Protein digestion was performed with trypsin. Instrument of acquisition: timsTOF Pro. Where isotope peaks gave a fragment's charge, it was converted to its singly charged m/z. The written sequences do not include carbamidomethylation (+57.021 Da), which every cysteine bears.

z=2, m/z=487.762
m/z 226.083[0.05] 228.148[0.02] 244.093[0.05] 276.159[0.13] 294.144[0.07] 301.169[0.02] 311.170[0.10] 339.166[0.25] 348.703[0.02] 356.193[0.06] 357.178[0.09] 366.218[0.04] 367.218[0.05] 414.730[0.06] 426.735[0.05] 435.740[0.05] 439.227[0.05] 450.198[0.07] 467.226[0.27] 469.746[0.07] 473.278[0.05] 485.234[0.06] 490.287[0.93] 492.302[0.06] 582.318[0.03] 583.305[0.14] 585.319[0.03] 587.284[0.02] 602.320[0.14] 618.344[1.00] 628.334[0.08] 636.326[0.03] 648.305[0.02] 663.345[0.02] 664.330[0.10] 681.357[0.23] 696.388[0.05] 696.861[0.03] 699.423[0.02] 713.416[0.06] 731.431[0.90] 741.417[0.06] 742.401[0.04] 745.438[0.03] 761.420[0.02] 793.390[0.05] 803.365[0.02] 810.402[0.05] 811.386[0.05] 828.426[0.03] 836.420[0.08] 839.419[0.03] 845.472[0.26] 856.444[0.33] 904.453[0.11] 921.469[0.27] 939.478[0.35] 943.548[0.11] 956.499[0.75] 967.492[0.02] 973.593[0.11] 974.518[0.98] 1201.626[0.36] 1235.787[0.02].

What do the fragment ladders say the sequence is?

The precursor at m/z 487.762 with charge 2+ has a neutral mass of 973.509 Da.

y ladder from the C-terminus, baseline water + proton = 19.018:
y2 276.159: +257.141 = possibly E + K, or R + T (order not shown)
y? 490.287: +214.128 = possibly L/I + T (order not shown)
y? 618.344: +128.057 = Q
y? 731.431: +113.087 = L/I
y? 845.472: +114.041 = N
Intact peptide (MH+) less the final y ion: 129.04 = E

The b-ion series, read from the N-terminus, with a start of 1.007 (one proton):
b2 244.093: +243.086 = possibly D + Q, or E + N, or G + W (order not shown)
b3 357.178: +113.085 = L/I
b4 485.234: +128.056 = Q
Subtract the last b ion from the whole peptide (MH+, less water): 471.27 = residues left unassigned

What the steps support is ENLQ<214.128><257.141>; they leave the rest open. Any L could be I.

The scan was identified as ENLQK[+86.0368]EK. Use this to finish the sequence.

- K[+86.0368]: calculated 214.132, observed 214.128
- EK: calculated 257.138, observed 257.141
Whole peptide: calculated 973.508 Da, measured 973.509.

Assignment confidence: probable
Peak annotations:
618.34 y4
974.52 parent
490.29 y3
731.43 y5
467.23 b4-H2O
845.47 y6
339.17 b3-H2O
681.36 b5-H2O
276.16 y2
357.18 b3
356.19 internal-NLQ
713.42 y5-H2O
485.23 b4
414.73 y6-NH3++
811.39 b6-NH3
244.09 b2
810.40 b6-H2O
226.08 b2-H2O
366.22 y5++